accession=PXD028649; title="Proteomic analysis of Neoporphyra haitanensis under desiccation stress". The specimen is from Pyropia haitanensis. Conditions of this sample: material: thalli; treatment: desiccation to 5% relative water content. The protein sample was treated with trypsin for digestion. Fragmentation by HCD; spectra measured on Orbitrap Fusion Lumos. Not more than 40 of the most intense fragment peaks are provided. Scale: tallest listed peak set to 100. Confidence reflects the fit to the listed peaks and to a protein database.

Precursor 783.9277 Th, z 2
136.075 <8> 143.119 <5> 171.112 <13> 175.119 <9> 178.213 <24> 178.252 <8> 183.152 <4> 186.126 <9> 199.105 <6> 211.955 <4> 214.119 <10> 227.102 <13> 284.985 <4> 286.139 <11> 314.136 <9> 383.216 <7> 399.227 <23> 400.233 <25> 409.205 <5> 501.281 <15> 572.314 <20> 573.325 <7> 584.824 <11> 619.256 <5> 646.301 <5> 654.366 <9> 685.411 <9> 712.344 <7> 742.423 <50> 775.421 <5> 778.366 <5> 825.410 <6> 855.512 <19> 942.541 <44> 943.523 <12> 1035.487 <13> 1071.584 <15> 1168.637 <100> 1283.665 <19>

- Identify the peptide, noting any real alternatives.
  IGLDPESLGLATPQR (99%)

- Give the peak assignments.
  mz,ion
143.119,a_2
171.112,b_2
175.119,y_1
227.102,int. PE
286.139,int. GLD
314.136,int. PES
399.227,b_4
400.233,y_3
501.281,y_4
572.314,y_5
584.824,y_11++
685.411,y_6
712.344,b_7
742.423,y_7
775.421,prec-NH3++
855.512,y_8
942.541,y_9
1071.584,y_10
1168.637,y_11
1283.665,y_12